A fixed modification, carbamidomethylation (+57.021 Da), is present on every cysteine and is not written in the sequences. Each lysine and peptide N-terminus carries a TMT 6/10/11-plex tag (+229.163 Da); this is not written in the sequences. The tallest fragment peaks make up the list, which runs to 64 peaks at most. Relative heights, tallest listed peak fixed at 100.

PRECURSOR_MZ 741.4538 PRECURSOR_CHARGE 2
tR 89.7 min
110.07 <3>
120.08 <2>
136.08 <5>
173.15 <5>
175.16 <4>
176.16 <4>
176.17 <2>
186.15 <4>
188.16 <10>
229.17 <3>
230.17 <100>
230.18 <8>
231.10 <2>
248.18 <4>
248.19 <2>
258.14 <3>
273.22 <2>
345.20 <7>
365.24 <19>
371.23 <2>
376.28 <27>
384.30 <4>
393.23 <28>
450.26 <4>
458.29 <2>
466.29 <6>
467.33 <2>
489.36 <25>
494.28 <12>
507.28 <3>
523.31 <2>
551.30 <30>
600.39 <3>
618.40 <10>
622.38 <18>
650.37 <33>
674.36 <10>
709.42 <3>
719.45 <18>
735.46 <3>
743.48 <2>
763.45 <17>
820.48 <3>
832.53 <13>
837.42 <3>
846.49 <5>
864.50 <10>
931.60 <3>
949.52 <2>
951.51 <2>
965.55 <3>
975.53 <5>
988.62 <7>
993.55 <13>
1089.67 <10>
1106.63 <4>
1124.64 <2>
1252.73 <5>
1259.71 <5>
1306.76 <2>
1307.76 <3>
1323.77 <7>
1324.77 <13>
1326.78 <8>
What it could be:
  YTGVLTELK (prob. 99%)
Elemental formula: C63[13C]8H118N12[15N]2O19; Theoretical neutral mass: 1480.8907 Da; Mass error: +1.6 ppm; Matched intensity: 75%; Cleavages seen: 8 of 8; Protein: Glycine dehydrogenase (decarboxylating), mitochondrial (GLDC, P23378); Position in protein: 239-247; Measured neutral mass: 1480.893 Da; Order not fixed by the main ion series: none
Fragment annotation: imm. Y = 136.08; cleaved tag = 230.17; int. TE = 231.10; int. TGV = 258.14; a1 = 365.24; int. TGVL = 371.23; y1 = 376.28; b1 = 393.23; a2 = 466.29; y2 = 489.36; b2 = 494.28; a3 = 523.31; b3 = 551.30; y3-H2O = 600.39; y3 = 618.40; a4 = 622.38; b4 = 650.37; y4 = 719.45; a5 = 735.46; b5 = 763.45; y5 = 832.53; b6-H2O = 846.49; b6 = 864.50; y6 = 931.60; a7 = 965.55; b7-H2O = 975.53; y7 = 988.62; b7 = 993.55; y8 = 1089.67; b8 = 1106.63

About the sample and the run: Organism: Homo sapiens. The digestion used trypsin. Spectra were recorded on Q Exactive HF using HCD fragmentation.